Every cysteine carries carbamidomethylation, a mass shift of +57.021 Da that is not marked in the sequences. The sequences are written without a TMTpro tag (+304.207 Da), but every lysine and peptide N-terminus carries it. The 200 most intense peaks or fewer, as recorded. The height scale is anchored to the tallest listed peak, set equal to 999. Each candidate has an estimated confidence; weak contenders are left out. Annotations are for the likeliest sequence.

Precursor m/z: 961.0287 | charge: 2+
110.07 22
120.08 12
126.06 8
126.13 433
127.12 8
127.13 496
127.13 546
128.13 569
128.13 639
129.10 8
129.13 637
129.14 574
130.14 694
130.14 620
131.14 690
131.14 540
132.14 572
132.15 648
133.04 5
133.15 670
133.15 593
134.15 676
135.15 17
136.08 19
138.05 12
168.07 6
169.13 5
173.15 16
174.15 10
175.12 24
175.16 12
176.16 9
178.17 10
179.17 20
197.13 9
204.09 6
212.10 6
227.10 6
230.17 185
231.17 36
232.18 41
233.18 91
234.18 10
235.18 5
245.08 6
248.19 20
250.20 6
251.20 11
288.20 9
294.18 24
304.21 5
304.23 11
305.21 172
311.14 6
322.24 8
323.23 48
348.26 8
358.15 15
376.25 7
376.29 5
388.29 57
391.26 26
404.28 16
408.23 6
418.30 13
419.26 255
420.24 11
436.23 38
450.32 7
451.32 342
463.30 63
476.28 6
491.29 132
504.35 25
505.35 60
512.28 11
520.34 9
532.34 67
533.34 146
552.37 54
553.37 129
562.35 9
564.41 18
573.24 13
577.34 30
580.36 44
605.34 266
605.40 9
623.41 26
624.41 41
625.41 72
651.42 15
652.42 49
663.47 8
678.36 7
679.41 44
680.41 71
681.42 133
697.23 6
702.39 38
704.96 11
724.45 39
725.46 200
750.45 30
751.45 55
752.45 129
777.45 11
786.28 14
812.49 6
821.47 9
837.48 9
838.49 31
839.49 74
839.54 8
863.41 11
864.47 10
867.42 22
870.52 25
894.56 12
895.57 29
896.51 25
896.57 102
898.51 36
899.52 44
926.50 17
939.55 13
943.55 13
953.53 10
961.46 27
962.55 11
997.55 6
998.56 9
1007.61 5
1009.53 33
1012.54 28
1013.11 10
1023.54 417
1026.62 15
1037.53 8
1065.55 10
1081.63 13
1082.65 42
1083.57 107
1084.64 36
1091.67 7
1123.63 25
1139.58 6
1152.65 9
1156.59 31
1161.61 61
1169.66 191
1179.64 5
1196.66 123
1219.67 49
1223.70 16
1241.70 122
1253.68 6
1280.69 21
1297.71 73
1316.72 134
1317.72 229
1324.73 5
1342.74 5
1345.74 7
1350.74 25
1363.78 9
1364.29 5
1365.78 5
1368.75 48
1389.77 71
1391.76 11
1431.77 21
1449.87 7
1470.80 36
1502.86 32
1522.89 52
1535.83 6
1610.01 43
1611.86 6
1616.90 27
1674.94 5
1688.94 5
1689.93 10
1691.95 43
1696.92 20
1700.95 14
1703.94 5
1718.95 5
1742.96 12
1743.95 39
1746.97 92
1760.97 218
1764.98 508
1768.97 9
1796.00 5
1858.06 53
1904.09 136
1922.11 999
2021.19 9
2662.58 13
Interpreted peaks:
451.32: y1 +K
580.36: y2 +E
1023.54: y6
512.28: y6++
1219.67: y8 +PV
1316.72: y9 +P
491.29: b1 +W
605.34: b2 +N
702.39: b3 +P
898.51: b5 +PV
562.35: y2-H2O
463.30: a1
577.34: a2
870.52: a5
133.04: C(cam) immonium
305.21: cleaved tag
126.13: reporter ion
127.12: reporter ion
127.13: reporter ion
127.13: reporter ion
128.13: reporter ion
128.13: reporter ion
129.13: reporter ion
129.14: reporter ion
130.14: reporter ion
130.14: reporter ion
131.14: reporter ion
131.14: reporter ion
132.14: reporter ion
132.15: reporter ion
133.15: reporter ion
133.15: reporter ion
134.15: reporter ion
135.15: reporter ion
Best hit: WNPPVPSCVEK (confidence 99%)
Modified residues: only the fixed ones
Elemental formula: C75[13C]14H139N17[15N]4O23S
Monoisotopic mass: 1920.0424 Da
Precursor mass error: +0.2 ppm
Bond coverage: 6 of 10
Protein match: C4b-binding protein alpha chain-like isoform X2 (LOC103058528, A0A9F2MZS2)
Protein positions: 269-279
Taxon: Python bivittatus

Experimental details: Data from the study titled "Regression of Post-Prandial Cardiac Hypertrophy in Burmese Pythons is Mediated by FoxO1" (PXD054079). The sample analysed here came from Python bivittatus. Experimental condition: material: heart ventricle tissue; mixed: pooled feeding timepoints (TMT multiplex). Protease used: trypsin. Spectrometer: Q Exactive HF-X. The peak lists were processed by MaxQuant, which moves fragments of known charge to their 1+ m/z.